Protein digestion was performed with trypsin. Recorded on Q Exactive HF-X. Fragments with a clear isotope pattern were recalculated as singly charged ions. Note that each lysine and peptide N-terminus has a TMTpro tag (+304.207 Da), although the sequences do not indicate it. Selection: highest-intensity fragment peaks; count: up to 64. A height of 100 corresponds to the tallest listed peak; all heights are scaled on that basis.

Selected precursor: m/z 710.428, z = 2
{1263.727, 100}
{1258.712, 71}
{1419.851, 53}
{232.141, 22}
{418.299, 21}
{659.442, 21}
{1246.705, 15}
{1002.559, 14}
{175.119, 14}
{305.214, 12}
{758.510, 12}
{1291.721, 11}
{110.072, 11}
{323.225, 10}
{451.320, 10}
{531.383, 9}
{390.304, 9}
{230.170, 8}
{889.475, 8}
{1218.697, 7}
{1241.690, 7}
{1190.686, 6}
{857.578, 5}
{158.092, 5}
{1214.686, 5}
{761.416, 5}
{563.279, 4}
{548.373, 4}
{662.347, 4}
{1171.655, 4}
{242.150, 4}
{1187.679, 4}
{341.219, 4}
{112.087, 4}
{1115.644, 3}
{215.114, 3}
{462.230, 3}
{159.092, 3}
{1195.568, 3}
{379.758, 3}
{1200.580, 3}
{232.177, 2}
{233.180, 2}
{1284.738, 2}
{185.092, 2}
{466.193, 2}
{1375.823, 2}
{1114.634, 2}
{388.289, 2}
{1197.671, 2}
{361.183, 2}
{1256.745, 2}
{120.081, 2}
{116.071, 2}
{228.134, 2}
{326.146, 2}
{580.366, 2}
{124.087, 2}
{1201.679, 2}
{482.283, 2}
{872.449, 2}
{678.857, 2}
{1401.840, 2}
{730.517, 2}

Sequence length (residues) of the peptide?
Length: 10 residues.

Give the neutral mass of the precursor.
It is 1418.841 Da, since (m/z − 1.00728) × 2 gives that value.

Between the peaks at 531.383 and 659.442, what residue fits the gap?
The gap comes to 128.059. The residue that fits is glutamine (Q), residue mass 128.059.

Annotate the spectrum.
  112.087 imm. R-NH3
  158.092 y1-NH3
  175.119 y1
  215.114 y2-NH3
  232.141 y2
  305.214 whole tag
  341.219 int. IQV
  361.183 y3
  390.304 a1
  418.299 b1
  462.230 y4
  531.383 b2
  563.279 y5
  659.442 b3
  662.347 y6
  730.517 a4
  758.510 b4
  761.416 y7
  857.578 b5
  872.449 y8-NH3
  889.475 y8
  1002.559 y9
  1419.851 parent

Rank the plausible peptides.
  LIQVVTTEGR, probability 99%